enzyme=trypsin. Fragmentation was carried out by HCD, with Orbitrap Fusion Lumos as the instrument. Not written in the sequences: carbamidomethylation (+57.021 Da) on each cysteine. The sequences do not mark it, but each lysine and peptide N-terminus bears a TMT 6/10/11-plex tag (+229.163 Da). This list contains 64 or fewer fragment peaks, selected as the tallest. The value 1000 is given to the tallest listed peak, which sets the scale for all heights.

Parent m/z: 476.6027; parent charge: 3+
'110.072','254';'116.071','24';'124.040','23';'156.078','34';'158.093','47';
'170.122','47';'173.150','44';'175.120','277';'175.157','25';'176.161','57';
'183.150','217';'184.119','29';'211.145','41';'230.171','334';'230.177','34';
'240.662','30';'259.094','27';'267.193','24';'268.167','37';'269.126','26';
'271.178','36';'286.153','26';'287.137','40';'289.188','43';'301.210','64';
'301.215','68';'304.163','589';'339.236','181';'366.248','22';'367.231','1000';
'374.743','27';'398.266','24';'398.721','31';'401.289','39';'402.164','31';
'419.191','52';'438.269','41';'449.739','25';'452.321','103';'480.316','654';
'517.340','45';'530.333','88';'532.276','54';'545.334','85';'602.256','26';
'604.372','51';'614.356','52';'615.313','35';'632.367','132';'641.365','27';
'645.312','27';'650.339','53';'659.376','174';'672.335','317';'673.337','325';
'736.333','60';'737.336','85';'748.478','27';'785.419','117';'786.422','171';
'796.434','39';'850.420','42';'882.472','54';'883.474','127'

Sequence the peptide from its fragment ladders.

Given a precursor m/z of 476.6027 and a charge of 3+, the neutral mass equals 1426.786 Da.

Beginning at water plus a proton (19.018), read the y ions from the C-terminus:
y1 175.120: +156.102 = R
y3 401.289: +226.169 = a gap consistent with L/I + L/I
y4 530.333: +129.044 = E
y5 659.376: +129.043 = E
y6 796.434: +137.058 = H
y7 883.474: +87.040 = S
From the final y ion to the full peptide (MH+): 544.32 = a stretch that the mass alone does not identify

The b ladder begins at 1.007 (a proton) and is read from the N-terminus:
b1 301.210: +300.203 = A with the terminal +229.16
b2 398.266: +97.056 = P
b3 545.334: +147.068 = F
b4 632.367: +87.033 = S

What the steps support is APFSHEE[gap 226.169]R; they leave the rest open.

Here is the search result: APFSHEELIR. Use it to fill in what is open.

LI weighs 226.168, for the gap of 226.169.
Its calculated mass is 1426.777 Da, and the precursor gives 1426.786.

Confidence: very high
Matched peaks: y1 = 175.120; y3 = 401.289; y4 = 530.333; y5 = 659.376; y6 = 796.434; y6^2 = 398.721; y7 = 883.474; b1 = 301.210; b2 = 398.266; b3 = 545.334; b4 = 632.367; b6^2 = 449.739; y1-NH3 = 158.093; y2-NH3 = 271.178; y5-H2O = 641.365; b4-H2O = 614.356; a3 = 517.340; a4 = 604.372; Imm-H = 110.072; tag ion = 230.171